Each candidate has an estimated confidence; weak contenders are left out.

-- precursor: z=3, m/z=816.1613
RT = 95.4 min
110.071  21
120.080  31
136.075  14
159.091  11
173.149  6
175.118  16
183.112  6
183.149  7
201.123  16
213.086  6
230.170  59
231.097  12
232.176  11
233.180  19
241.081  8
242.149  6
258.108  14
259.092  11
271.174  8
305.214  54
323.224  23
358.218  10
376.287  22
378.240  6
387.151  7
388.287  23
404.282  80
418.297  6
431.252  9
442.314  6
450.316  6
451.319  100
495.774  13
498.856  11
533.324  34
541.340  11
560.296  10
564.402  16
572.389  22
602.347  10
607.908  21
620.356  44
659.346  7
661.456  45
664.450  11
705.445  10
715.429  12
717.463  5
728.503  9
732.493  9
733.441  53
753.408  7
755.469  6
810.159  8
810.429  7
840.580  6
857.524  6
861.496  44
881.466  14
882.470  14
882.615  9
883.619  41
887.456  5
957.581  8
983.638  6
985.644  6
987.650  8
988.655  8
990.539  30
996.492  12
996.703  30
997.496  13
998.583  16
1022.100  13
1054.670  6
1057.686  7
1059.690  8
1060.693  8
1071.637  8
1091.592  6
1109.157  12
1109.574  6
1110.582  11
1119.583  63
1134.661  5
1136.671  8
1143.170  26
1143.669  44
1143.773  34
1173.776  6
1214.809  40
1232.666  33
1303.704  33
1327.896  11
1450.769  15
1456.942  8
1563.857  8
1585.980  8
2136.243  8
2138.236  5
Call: (tmtpro)-VESLQEEIAFLK(tmtpro)K(tmtpro) - 0.99
Modified residues: a TMTpro tag on the N-terminus, a TMTpro tag on K12 and a TMTpro tag on K13; Chemical formula: C94[13C]21H191N19[15N]6O31; Theoretical neutral mass: 2445.4664 Da; Intensity explained: 61%; Bonds covered: 12 of 12; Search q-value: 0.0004; Protein match: Vimentin (VIM, P08670); Species: Homo sapiens; Observed mass: 2445.462 Da
Fragment assignments: {"imm F": 120.080, "int. SL-18": 183.112, "int. SL": 201.123, "int. EE-28": 231.097, "int. EE-18": 241.081, "int. LQ": 242.149, "int. QE": 258.108, "int. EE": 259.092, "cleaved tag": 305.214, "a1": 376.287, "int. QEE": 387.151, "b1": 404.282, "y2(2+)": 442.314, "y1": 451.319, "y3(2+)": 498.856, "b2": 533.324, "y4(2+)": 572.389, "b3-18": 602.347, "y5(2+)": 607.908, "b3": 620.356, "y6(2+)": 664.450, "a4": 705.445, "b4-18": 715.429, "b4": 733.441, "p-18(3+)": 810.159, "y9(2+)": 857.524, "b5": 861.496, "y2": 883.619, "y11(2+)": 957.581, "b6": 990.539, "y3": 996.703, "b12(2+)": 998.583, "y12(2+)": 1022.100, "a7": 1091.592, "b7": 1119.583, "y4": 1143.773, "y5": 1214.809, "b8": 1232.666, "b9": 1303.704, "y6": 1327.896, "b10": 1450.769, "y7": 1456.942, "b11": 1563.857, "y8": 1585.980}

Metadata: The sample comes from Homo sapiens. Peptides were generated by digestion with trypsin. Mass spectrometer: Orbitrap Exploris 480. Fragmentation method: HCD.